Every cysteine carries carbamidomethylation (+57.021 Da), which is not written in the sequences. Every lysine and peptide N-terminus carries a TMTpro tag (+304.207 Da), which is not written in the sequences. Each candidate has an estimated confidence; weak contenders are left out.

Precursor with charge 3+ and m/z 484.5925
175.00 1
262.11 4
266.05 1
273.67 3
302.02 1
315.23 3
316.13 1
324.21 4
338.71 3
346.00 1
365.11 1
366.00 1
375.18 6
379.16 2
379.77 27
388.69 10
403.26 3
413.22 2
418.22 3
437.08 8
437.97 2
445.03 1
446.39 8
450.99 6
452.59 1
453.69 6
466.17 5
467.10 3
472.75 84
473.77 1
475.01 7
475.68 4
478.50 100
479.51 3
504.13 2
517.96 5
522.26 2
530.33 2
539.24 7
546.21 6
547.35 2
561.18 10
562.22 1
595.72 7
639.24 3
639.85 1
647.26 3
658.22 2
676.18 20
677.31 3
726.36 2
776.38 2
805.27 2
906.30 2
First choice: LQTEN[+0.9840]GELSR
Certainty: high, 98%
PTMs: deamidation on N5 | Theoretical neutral mass: 1450.7588 Da | Backbone bonds with an ion: 9 of 9 | Observed mass: 1450.756 Da
Ions assigned:
| m/z | ion |
|---|---|
| 262.11 | y2 |
| 338.71 | y6++ |
| 375.18 | y3 |
| 379.77 | b4-H2O++ |
| 388.69 | b4++ |
| 403.26 | y7++ |
| 418.22 | b1 |
| 453.69 | y8++ |
| 478.50 | parent-H2O+++ |
| 504.13 | y4 |
| 539.24 | b7++ |
| 546.21 | b2 |
| 547.35 | b2 M+1 |
| 561.18 | y5 |
| 562.22 | y5 M+1 |
| 595.72 | b8++ |
| 639.24 | b9++ |
| 647.26 | b3 |
| 676.18 | y6 |
| 677.31 | y6 M+1 |
| 805.27 | y7 |
| 906.30 | y8 |

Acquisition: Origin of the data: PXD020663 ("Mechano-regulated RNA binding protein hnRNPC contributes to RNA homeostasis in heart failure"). Sample source (organism): Homo sapiens. Enzyme: trypsin. The fragmentation method was CID, and the measurements were made on Orbitrap Fusion Lumos. Fragment tolerance: 0.5 m/z.